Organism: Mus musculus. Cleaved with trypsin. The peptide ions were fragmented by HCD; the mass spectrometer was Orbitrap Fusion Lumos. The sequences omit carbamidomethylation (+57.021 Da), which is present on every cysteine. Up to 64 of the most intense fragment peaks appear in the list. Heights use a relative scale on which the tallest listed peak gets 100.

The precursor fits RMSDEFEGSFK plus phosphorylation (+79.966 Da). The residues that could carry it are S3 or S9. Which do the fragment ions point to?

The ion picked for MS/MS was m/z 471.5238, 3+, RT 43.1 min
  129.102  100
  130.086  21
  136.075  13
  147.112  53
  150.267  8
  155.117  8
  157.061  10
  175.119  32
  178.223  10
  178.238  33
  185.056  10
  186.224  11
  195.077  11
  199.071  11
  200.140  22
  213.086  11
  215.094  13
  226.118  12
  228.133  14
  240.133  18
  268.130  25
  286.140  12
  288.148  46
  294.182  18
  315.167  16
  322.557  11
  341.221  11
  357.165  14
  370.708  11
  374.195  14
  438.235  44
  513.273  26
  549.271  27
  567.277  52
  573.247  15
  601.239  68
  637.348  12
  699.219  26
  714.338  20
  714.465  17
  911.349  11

The observation of y4 at 438.235, y5 at 567.277 and b5 at 699.219 is consistent with S3 and inconsistent with S9. Answer: S3 (RMS(+79.97)DEFEGSFK).

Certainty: near certain
Annotation:
147.11: y1
294.18: y2
438.24: y4
567.28: y5
714.34: y6
288.15: b2
699.22: b5
129.10: y1-H2O
130.09: y1-NH3
549.27: y5-H2O
357.17: b3-H3PO4
601.24: b5-H3PO4